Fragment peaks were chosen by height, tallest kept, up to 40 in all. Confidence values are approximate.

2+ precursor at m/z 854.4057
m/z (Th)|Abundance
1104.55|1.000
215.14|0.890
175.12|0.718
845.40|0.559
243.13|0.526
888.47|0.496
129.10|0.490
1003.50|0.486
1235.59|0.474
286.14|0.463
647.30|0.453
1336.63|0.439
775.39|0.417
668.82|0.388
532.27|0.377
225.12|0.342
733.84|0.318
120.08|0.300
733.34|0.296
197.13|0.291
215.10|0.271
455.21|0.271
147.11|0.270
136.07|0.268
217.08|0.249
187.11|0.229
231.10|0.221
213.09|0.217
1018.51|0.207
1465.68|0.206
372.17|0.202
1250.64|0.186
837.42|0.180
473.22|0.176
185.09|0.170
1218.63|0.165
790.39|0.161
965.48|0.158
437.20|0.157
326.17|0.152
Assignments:
* 175.12 = y1
* 213.09 = internal-ET-H2O
* 215.14 = a2
* 217.08 = internal-TD
* 225.12 = b2-H2O
* 231.10 = internal-ET
* 243.13 = b2
* 372.17 = b3
* 455.21 = b4-H2O
* 473.22 = b4
* 532.27 = y4
* 647.30 = y5
* 668.82 = y11++
* 733.34 = y12++
* 733.84 = y12++ isotope
* 775.39 = y6
* 845.40 = p-H2O++
* 888.47 = y7
* 1003.50 = y8
* 1104.55 = y9
* 1235.59 = y10
* 1336.63 = y11
* 1465.68 = y12
Peptide matches:
  ELETMTDLKDELDR (confidence 99%)
Modifications: none; Monoisotopic mass: 1706.8033 Da; Share of listed intensity explained: 70%; Bonds covered: 10 of 13; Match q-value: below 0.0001; Species: Sparus aurata; Stretches of unproven order: E1-L2, E11-D13

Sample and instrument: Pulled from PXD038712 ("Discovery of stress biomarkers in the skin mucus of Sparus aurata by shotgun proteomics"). The sample was prepared from Sparus aurata. Sample details: material: skin mucus; treatment: hypoxia. Peptides were produced with trypsin as the protease. Instrument for these spectra: Q Exactive.